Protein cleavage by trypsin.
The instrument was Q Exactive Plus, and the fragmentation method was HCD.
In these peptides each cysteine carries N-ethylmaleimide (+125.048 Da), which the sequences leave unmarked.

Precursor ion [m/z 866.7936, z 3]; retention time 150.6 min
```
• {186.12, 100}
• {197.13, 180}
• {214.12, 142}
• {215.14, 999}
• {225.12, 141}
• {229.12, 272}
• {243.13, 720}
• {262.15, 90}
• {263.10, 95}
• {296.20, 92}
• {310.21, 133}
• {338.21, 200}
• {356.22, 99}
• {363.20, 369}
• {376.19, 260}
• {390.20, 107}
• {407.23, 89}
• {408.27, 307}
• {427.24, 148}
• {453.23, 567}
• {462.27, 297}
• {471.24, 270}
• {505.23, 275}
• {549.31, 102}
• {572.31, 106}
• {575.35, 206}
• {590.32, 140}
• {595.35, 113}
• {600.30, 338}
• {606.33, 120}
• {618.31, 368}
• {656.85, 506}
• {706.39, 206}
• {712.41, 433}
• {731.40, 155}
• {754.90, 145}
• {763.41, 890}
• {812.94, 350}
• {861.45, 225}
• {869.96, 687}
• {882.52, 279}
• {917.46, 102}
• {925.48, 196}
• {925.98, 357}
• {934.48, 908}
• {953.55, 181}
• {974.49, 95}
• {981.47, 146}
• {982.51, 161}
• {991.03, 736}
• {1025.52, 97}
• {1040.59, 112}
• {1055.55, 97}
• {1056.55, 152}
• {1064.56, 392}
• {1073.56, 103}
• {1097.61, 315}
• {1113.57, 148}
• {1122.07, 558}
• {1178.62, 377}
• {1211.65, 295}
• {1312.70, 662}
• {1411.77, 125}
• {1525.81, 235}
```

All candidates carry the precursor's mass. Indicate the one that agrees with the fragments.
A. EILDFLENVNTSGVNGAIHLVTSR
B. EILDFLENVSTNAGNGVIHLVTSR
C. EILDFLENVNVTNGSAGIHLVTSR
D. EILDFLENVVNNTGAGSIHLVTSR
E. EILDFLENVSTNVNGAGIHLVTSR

C (EILDFLENVNVTNGSAGIHLVTSR).

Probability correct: 99%
Annotated peaks:
186.12 int NV-CO
214.12 int NV
215.14 a2
225.12 b2-H2O
229.12 int LD
243.13 b2
262.15 y2
263.10 int DF
338.21 b3-H2O
356.22 b3
363.20 y3
376.19 int LDF
390.20 int FLE
453.23 b4-H2O
462.27 y4
471.24 b4
505.23 int DFLE
549.31 y11 2+
575.35 y5
590.32 a5
600.30 b5-H2O
606.33 y12 2+
618.31 b5
656.85 y13 2+
706.39 y14 2+
712.41 y6
731.40 b6
754.90 y15-NH3 2+
763.41 y15 2+
812.94 y16 2+
861.45 y17-NH3 2+
869.96 y17 2+
882.52 y8
925.48 y18-H2O 2+
925.98 y18-NH3 2+
934.48 y18 2+
953.55 y9
974.49 b8
982.51 y19-NH3 2+
991.03 y19 2+
1040.59 y10
1055.55 b9-H2O
1064.56 y20 2+
1073.56 b9
1097.61 y11
1113.57 y21-NH3 2+
1122.07 y21 2+
1178.62 y22 2+
1211.65 y12
1312.70 y13
1411.77 y14
1525.81 y15